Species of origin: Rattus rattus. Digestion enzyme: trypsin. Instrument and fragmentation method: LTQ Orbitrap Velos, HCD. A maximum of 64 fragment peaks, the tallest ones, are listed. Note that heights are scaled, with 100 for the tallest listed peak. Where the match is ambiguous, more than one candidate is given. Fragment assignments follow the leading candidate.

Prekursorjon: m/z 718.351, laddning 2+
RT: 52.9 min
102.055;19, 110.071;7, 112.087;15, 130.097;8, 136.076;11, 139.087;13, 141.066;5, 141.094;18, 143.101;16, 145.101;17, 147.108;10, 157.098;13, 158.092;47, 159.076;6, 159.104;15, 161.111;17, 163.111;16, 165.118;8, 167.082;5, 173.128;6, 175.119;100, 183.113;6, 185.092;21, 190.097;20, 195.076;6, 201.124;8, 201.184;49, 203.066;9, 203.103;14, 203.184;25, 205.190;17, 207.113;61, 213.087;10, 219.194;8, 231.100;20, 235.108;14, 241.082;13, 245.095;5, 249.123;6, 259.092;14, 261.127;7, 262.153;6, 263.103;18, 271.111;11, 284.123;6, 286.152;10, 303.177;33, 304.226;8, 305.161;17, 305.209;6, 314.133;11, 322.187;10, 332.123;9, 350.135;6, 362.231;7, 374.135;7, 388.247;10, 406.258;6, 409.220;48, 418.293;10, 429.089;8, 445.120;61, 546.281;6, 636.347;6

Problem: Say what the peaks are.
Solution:
102.055: E immonium
112.087: R-NH3 immonium
158.092: y1-NH3
175.119: y1
305.161: y2-NH3
305.209: intact tag
322.187: y2
332.123: internal-FDS-H2O
350.135: internal-FDS
406.258: b1
409.220: y3
636.347: b3

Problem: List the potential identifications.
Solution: [iTRAQ8plex]-TTEEFDSFR
Posterior probability: 99%
Not ruled out: nothing close

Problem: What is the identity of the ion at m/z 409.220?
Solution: The peak at m/z 409.220 comes from y3, that is, the last 3 residues (SFR), charge 1+.

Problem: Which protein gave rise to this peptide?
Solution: Guided entry of tail-anchored proteins factor CAMLG (Camlg, Q6DGG9, Rattus norvegicus), residues 180 to 188 (other genes whose proteins hold it: 1).

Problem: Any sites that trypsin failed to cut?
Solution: Zero missed sites.